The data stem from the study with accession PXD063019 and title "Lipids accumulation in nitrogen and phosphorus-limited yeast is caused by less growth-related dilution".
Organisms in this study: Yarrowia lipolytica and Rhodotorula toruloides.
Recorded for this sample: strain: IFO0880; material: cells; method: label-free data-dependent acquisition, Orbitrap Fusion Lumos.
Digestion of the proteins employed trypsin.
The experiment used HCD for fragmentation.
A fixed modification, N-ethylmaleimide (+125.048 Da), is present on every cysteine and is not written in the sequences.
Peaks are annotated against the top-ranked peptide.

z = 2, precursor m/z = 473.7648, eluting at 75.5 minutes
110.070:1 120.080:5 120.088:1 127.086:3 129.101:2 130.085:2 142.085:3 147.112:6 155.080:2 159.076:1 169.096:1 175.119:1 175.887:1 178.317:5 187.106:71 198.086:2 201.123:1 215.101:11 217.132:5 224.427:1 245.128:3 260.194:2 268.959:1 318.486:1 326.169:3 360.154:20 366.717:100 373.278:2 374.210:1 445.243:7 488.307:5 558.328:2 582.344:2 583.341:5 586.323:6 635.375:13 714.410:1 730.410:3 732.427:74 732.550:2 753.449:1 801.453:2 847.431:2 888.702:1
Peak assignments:
* 120.080 = imm. F
* 129.101 = y1-H2O
* 130.085 = y1-NH3
* 147.112 = y1
* 187.106 = a2
* 215.101 = b2
* 217.132 = int. PF-CO
* 245.128 = int. PF
* 260.194 = y2
* 360.154 = int. PFD
* 366.717 = y6(2+)
* 373.278 = y3
* 488.307 = y4
* 586.323 = int. PFDLI
* 635.375 = y5
* 714.410 = y6-H2O
* 732.427 = y6
Interpretation: DVPFDLIK
Confidence: 99%
Calculated mass: 945.5171 Da | Backbone bonds with an ion: 6 of 7 | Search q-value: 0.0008 | Precursor neutral mass: 945.515 Da | Stretches of unproven order: D1-V2